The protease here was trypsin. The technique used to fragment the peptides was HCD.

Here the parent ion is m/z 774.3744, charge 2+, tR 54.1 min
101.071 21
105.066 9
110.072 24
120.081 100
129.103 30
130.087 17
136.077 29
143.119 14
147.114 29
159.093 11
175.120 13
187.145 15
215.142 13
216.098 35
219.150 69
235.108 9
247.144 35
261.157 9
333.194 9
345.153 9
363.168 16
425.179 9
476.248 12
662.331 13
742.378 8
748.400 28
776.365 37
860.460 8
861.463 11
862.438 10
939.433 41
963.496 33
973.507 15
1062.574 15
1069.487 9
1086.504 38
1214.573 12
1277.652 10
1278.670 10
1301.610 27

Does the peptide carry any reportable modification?
None to report.

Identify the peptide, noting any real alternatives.
VFSQFYNWNTNK
Probability: 99%

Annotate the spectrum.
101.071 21 Q immonium
105.066 9 ?
110.072 24 ?
120.081 100 F immonium
129.103 30 y1-H2O
130.087 17 y1-NH3
136.077 29 Y immonium
143.119 14 ?
147.114 29 y1
159.093 11 W immonium
175.120 13 ?
187.145 15 ?
215.142 13 ?
216.098 35 internal SQ
219.150 69 a2
235.108 9 internal FS
247.144 35 b2
261.157 9 y2
333.194 9 ?
345.153 9 ?
363.168 16 internal FSQ
425.179 9 ?
476.248 12 y4
662.331 13 y5
742.378 8 ?
748.400 28 ?
776.365 37 y6
860.460 8 ?
861.463 11 ?
862.438 10 ?
939.433 41 y7
963.496 33 ?
973.507 15 ?
1062.574 15 ?
1069.487 9 y8-NH3
1086.504 38 y8
1214.573 12 y9
1277.652 10 ?
1278.670 10 ?
1301.610 27 y10

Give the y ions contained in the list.
y1, y2, y4, y5, y6, y7, y8, y9 and y10.

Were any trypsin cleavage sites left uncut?
No, none.

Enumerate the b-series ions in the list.
b2.